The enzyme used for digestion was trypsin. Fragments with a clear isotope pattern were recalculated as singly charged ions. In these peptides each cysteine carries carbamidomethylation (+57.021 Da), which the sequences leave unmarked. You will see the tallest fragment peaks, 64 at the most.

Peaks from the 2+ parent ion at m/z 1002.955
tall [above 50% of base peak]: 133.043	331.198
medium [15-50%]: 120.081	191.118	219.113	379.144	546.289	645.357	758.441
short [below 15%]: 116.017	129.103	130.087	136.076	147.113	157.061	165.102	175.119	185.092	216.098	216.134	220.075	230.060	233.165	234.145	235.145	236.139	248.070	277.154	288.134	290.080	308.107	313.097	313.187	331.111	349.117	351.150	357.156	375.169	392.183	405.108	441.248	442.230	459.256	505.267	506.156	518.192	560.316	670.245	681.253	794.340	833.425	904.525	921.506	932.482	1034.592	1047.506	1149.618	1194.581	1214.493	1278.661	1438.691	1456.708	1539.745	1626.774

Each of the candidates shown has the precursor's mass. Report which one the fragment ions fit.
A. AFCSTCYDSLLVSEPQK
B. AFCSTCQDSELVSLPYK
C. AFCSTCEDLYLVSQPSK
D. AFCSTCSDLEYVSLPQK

Selected: C, AFCSTCEDLYLVSQPSK. Tally of matched b and y ions: 7 for A, 7 for B, 16 for C and 7 for D.

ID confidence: 0.99
Annotated peaks: 147.113 (y1), 234.145 (y2), 331.198 (y3), 459.256 (y4), 546.289 (y5), 645.357 (y6), 758.441 (y7), 921.506 (y8), 1034.592 (y9), 1149.618 (y10), 1278.661 (y11), 1438.691 (y12), 1539.745 (y13), 1626.774 (y14), 219.113 (b2), 379.144 (b3), 129.103 (y1-H2O), 130.087 (y1-NH3), 216.134 (y2-H2O), 313.187 (y3-H2O), 441.248 (y4-H2O), 442.230 (y4-NH3), 191.118 (a2), 351.150 (a3), 185.092 (internal-PS), 216.098 (internal-SQ), 220.075 (internal-CS-CO), 230.060 (internal-CS-H2O), 248.070 (internal-CS), 277.154 (internal-LY), 290.080 (internal-CE), 308.107 (internal-FC), 349.117 (internal-CST), 392.183 (internal-DLY), 405.108 (internal-CED), 505.267 (internal-DLYL), 506.156 (internal-TCED), 518.192 (internal-CEDL), 120.081 (imm. F), 133.043 (imm. C(cam)), 136.076 (imm. Y)